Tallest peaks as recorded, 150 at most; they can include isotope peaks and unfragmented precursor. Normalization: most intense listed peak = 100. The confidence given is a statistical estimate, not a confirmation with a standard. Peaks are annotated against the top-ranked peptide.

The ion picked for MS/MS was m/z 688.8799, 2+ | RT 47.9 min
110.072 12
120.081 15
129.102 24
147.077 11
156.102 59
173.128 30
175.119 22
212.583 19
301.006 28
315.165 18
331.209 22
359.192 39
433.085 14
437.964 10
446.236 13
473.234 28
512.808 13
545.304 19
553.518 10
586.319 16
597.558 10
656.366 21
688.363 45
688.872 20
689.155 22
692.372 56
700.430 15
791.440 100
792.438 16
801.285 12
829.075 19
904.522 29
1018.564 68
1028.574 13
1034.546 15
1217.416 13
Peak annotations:
175.119  y1
331.209  y3
446.236  y4
545.304  y5
692.372  y6
791.440  y7
904.522  y8
1018.564  y9
359.192  b3
473.234  b4
586.319  b5
315.165  K(lac)N internal
120.081  Imm-F
792.438  y7 isotope
Possible sequences: {"TGK(lac)NIVFVDGVR": 0.90}
Modifications: lactylation on K3; Chemical formula: C61H101N17O19; Mass error: -0.5 ppm; Backbone bonds with an ion: 8 of 11; Measured neutral mass: 1375.745 Da

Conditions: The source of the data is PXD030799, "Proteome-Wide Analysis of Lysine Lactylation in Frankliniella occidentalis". Derived from Frankliniella sp. BIOUG14947-G11. Experimental condition: material: whole insect; extract: anti-lactyllysine immunoaffinity enrichment. The proteins were cleaved with trypsin. MS2 spectra: HCD, acquired on Q Exactive HF.